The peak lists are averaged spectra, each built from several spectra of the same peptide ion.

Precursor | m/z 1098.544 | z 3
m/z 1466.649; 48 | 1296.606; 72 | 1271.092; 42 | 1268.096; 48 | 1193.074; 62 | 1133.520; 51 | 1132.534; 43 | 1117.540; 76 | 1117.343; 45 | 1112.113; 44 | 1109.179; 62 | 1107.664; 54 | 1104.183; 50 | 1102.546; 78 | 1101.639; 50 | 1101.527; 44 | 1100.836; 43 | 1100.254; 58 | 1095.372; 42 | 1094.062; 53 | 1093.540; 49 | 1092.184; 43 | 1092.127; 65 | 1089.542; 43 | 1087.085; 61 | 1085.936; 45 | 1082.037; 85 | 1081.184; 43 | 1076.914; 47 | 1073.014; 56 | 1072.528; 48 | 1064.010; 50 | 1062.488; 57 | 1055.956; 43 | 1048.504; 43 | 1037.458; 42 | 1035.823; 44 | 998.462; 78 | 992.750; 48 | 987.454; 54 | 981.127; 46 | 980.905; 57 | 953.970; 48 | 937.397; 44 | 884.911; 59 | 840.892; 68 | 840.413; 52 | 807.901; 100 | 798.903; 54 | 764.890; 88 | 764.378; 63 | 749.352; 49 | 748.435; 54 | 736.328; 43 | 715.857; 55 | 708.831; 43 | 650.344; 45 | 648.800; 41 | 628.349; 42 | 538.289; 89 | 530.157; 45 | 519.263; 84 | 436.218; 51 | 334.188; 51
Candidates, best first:
1) LTHSVPLYMTGVEVSPLSSYAGENLEAIC(cam)R (60%)
Labelled peaks: {"b_15^2+": 807.901, "b_5": 538.289, "b_14^2+ isotope": 764.890, "y_4": 519.263, "y_21-18^2+": 1117.540, "b_14^2+": 764.378, "b_20-18^2+ isotope": 1073.014, "b_7": 748.435, "b_15-18^2+": 798.903, "y_8-17": 987.454, "y_15^2+": 840.413, "b_3-18": 334.188, "y_10 isotope": 1133.520, "b_20-18^2+": 1072.528, "b_12^2+": 650.344, "y_10": 1132.534}

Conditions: Organism(s): Zea mays. Fragmented by CID.